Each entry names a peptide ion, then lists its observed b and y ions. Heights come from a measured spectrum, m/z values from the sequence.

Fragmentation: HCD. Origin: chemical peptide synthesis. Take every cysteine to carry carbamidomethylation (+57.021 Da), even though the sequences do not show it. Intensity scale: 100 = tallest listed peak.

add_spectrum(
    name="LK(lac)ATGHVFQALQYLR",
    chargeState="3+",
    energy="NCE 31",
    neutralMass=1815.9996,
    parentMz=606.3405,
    mz_array=[175.12, 288.20, 290.17, 314.21, 340.69, 385.24, 390.22, 446.26, 451.27, 463.76, 486.29, 519.79, 527.79, 543.31, 563.31, 569.32, 579.32, 637.85, 666.36, 680.37, 692.41, 716.89, 752.41, 763.45, 779.44, 852.47, 891.50, 926.51, 1038.57, 1054.57, 1125.61, 1137.64, 1238.69, 1274.70, 1331.72, 1366.75, 1432.77, 1529.81],
    intensity_array=[61, 13, 2, 68, 59, 13, 25, 6, 42, 10, 2, 3, 26, 15, 14, 8, 61, 12, 18, 37, 42, 22, 81, 82, 14, 46, 51, 1, 100, 5, 6, 48, 1, 5, 1, 1, 3, 1],
    annotation=["y1", "y2", "y4²⁺", "b2", "b6²⁺", "b3", "b7²⁺", "y7²⁺", "y3", "b8²⁺", "b4", "y8²⁺", "b9²⁺", "b5", "b10²⁺", "y9²⁺", "y4", "y10²⁺", "y11²⁺", "b6", "y5", "y12²⁺", "y13²⁺", "y6", "b7", "y14²⁺", "y7", "b8", "y8", "b9", "b10", "y9", "b11", "y10", "y11", "b12", "y12", "b13"]
)

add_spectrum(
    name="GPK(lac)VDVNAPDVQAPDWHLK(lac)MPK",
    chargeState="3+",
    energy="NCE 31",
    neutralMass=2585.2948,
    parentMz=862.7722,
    mz_array=[147.11, 155.08, 244.17, 285.15, 334.68, 355.20, 375.21, 391.71, 413.24, 427.22, 454.27, 506.28, 563.79, 569.29, 575.32, 612.32, 646.83, 647.83, 668.36, 682.35, 688.41, 711.86, 761.40, 782.40, 788.39, 825.47, 853.44, 867.44, 902.96, 950.49, 959.98, 1009.51, 1011.54, 1065.52, 1067.03, 1126.57, 1164.59, 1216.62, 1220.60, 1223.62, 1294.66, 1363.69, 1422.72, 1521.79, 1575.76, 1636.82, 1733.87],
    intensity_array=[12, 15, 34, 5, 1, 100, 12, 2, 7, 5, 20, 6, 1, 14, 17, 21, 3, 8, 13, 2, 9, 4, 7, 4, 1, 5, 26, 31, 3, 1, 5, 1, 12, 5, 5, 4, 1, 1, 1, 39, 20, 1, 5, 3, 2, 3, 10],
    annotation=["y1", "b2", "y2", "b5²⁺", "b6²⁺", "b3", "y3", "b7²⁺", "y6²⁺", "b8²⁺", "b4", "y7²⁺", "y8²⁺", "b5", "y4", "y9²⁺", "b12²⁺", "y10²⁺", "b6", "b13²⁺", "y5", "y11²⁺", "y12²⁺", "b7", "b15²⁺", "y6", "b8", "y14²⁺", "y15²⁺", "b9", "y16²⁺", "y17²⁺", "y7", "b10", "y18²⁺", "y8", "b11", "y20²⁺", "b21²⁺", "y9", "y10", "b13", "y11", "y12", "b15", "y13", "y14"]
)

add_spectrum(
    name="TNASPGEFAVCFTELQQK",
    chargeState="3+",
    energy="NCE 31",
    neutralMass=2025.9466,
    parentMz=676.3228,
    mz_array=[147.11, 216.10, 275.17, 287.14, 374.17, 403.23, 447.24, 516.31, 527.26, 576.79, 645.36, 657.28, 746.40, 804.35, 827.40, 875.39, 893.47, 1053.50, 1134.49, 1152.57, 1223.61],
    intensity_array=[64, 88, 26, 73, 25, 24, 15, 50, 22, 6, 37, 78, 97, 14, 38, 42, 100, 65, 5, 19, 28],
    annotation=["y1", "b2", "y2", "b3", "b4", "y3", "y7²⁺", "y4", "y8²⁺", "y9²⁺", "y5", "b7", "y6", "b8", "y14²⁺", "b9", "y7", "y8", "b11", "y9", "y10"]
)

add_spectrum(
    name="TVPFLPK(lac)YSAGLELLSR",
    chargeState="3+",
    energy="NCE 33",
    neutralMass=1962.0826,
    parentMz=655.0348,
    mz_array=[175.12, 201.12, 262.15, 298.18, 375.24, 428.25, 488.32, 558.33, 617.36, 655.38, 703.39, 730.45, 759.93, 787.47, 858.50, 945.54, 1108.60, 1308.72, 1405.77, 1518.85],
    intensity_array=[20, 32, 23, 41, 27, 100, 44, 5, 54, 57, 31, 21, 6, 87, 37, 59, 38, 11, 51, 4],
    annotation=["y1", "b2", "y2", "b3", "y3", "b7²⁺", "y4", "b5", "y5", "b6", "y12²⁺", "y6", "y13²⁺", "y7", "y8", "y9", "y10", "y11", "y12", "y13"]
)

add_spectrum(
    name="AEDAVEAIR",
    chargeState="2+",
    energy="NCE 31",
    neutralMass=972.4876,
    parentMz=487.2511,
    mz_array=[175.12, 201.09, 288.20, 294.18, 316.11, 329.70, 359.24, 387.15, 486.22, 488.28, 587.35, 615.26, 658.39, 686.30, 773.42, 799.38, 902.46],
    intensity_array=[29, 63, 8, 3, 40, 1, 22, 14, 8, 76, 45, 1, 37, 1, 100, 1, 4],
    annotation=["y1", "b2", "y2", "y5²⁺", "b3", "y6²⁺", "y3", "b4", "b5", "y4", "y5", "b6", "y6", "b7", "y7", "b8", "y8"]
)

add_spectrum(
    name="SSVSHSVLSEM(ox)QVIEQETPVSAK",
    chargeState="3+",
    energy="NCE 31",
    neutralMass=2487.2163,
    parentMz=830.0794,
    mz_array=[147.11, 175.07, 218.15, 274.14, 301.68, 305.18, 399.21, 404.25, 430.23, 498.23, 501.30, 507.25, 580.77, 585.26, 602.35, 644.80, 684.33, 694.33, 731.39, 738.37, 797.42, 859.45, 884.45, 943.94, 988.49, 1013.49, 1101.58, 1160.53, 1200.65, 1288.58, 1328.71, 1387.65, 1604.78, 1629.78, 1987.93],
    intensity_array=[26, 5, 29, 1, 1, 37, 1, 4, 27, 25, 100, 13, 18, 12, 49, 52, 35, 21, 50, 4, 80, 37, 7, 2, 81, 34, 92, 28, 18, 19, 5, 23, 3, 3, 2],
    annotation=["y1", "b2", "y2", "b3", "y6²⁺", "y3", "b8²⁺", "y4", "y8²⁺", "b5", "y5", "b10²⁺", "b11²⁺", "b6", "y6", "b12²⁺", "b7", "b13²⁺", "y7", "y13²⁺", "b8", "y8", "b9", "b17²⁺", "y9", "b10", "y10", "b11", "y11", "b12", "y12", "b13", "y14", "b15", "b18"]
)

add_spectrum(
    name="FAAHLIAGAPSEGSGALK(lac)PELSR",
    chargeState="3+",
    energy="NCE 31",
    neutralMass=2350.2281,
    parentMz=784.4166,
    mz_array=[175.12, 219.11, 262.15, 290.15, 301.17, 375.24, 401.23, 426.74, 427.21, 457.77, 475.27, 504.28, 518.78, 521.80, 540.29, 565.31, 583.30, 593.82, 601.33, 611.81, 653.38, 655.33, 658.35, 683.84, 719.36, 724.41, 750.39, 775.90, 781.44, 801.45, 852.47, 875.96, 906.48, 914.53, 949.53, 985.57, 1031.55, 1036.56, 1042.59, 1129.62, 1165.60, 1186.64, 1222.62, 1315.69, 1366.68, 1402.72, 1437.71, 1550.80],
    intensity_array=[9, 1, 7, 1, 10, 5, 7, 2, 8, 2, 2, 2, 2, 1, 10, 1, 7, 1, 100, 1, 15, 3, 1, 1, 6, 11, 6, 2, 12, 34, 47, 2, 1, 24, 1, 5, 1, 2, 12, 3, 3, 11, 1, 1, 1, 5, 3, 1],
    annotation=["y1", "b2", "y2", "b3", "y5²⁺", "y3", "y6²⁺", "b9²⁺", "b4", "y7²⁺", "b10²⁺", "y4", "b11²⁺", "y9²⁺", "b5", "y10²⁺", "b12²⁺", "y11²⁺", "y5", "b13²⁺", "b6", "b14²⁺", "y12²⁺", "b15²⁺", "b16²⁺", "b7", "y14²⁺", "b17²⁺", "b8", "y6", "b9", "b18²⁺", "y18²⁺", "y7", "b10", "y8", "y20²⁺", "b11", "y9", "y10", "b12", "y11", "b13", "y12", "b15", "y13", "b16", "b17"]
)

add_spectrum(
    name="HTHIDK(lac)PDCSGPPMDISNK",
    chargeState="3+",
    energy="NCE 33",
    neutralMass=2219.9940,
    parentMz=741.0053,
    mz_array=[147.11, 239.11, 261.16, 348.19, 376.17, 402.70, 402.70, 451.23, 451.23, 461.27, 489.26, 508.74, 576.30, 604.28, 707.34, 804.39, 804.40, 901.44, 901.45, 958.47, 1016.48, 1045.50],
    intensity_array=[14, 10, 9, 24, 7, 29, 29, 38, 38, 13, 10, 18, 11, 23, 8, 100, 100, 50, 50, 30, 11, 21],
    annotation=["y1", "b2", "y2", "y3", "b3", "y7²⁺", "b6²⁺", "y8²⁺", "b7²⁺", "y4", "b4", "b8²⁺", "y5", "b5", "y6", "y7", "b6", "y8", "b7", "y9", "b8", "y10"]
)

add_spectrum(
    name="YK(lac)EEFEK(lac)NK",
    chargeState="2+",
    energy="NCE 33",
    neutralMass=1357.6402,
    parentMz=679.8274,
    mz_array=[147.11, 261.16, 364.19, 461.27, 493.23, 590.31, 598.30, 622.27, 737.38, 769.34, 866.43, 898.38, 995.47, 1195.58],
    intensity_array=[8, 25, 46, 34, 18, 18, 7, 6, 30, 1, 39, 1, 100, 16],
    annotation=["y1", "y2", "b2", "y3", "b3", "y4", "y8²⁺", "b4", "y5", "b5", "y6", "b6", "y7", "y8"]
)